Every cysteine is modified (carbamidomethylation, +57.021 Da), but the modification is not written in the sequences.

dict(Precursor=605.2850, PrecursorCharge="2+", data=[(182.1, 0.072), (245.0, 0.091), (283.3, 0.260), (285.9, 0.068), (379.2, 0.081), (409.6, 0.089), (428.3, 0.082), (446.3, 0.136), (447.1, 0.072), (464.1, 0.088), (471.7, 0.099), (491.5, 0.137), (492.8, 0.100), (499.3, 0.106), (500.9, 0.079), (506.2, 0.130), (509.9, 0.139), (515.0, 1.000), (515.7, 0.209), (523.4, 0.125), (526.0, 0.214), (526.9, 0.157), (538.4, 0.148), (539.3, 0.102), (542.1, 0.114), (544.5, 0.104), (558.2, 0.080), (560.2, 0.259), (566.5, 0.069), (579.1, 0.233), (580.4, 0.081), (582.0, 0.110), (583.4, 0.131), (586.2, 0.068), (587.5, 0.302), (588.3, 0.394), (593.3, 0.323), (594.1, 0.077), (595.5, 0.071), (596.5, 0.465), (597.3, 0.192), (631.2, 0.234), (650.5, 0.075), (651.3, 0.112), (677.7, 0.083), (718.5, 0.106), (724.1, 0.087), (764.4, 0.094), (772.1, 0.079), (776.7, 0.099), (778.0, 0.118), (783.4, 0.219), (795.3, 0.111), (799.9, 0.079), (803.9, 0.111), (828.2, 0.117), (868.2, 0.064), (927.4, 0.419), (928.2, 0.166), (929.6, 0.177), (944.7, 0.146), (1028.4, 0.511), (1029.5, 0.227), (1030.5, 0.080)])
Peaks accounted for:
- 182.1: y1+ +Y
- 283.3: y2+ +T
- 446.3: y3+ +Y
- 560.2: y4+ +N
- 631.2: y5+ +A
- 579.1: b5+
- 650.5: b6+ +A
- 764.4: b7+ +N
- 927.4: b8+ +Y
- 1028.4: b9+ +T
- 515.0: b9++
- 542.1: y4-H2O+
- 596.5: precursor-H2O++
- 928.2: b8+ 13C
- 1029.5: b9+ 13C
Peptide call: KGM(ox)FVANYTY
Confidence: confident, 99%
Calculated mass: 1208.5536 Da
Bond coverage: 5 of 9
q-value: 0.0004
Order not fixed by the main ion series: K1-V5

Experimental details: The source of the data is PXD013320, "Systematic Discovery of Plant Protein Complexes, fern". Organism(s): Ceratopteris richardii. Sample details: run type: fraction series; material: frond extract; extract: native extract, size exclusion chromatography. The peptides result from digestion with trypsin. The data come from Orbitrap Fusion. Expect fragment mass errors of up to 0.5 m/z.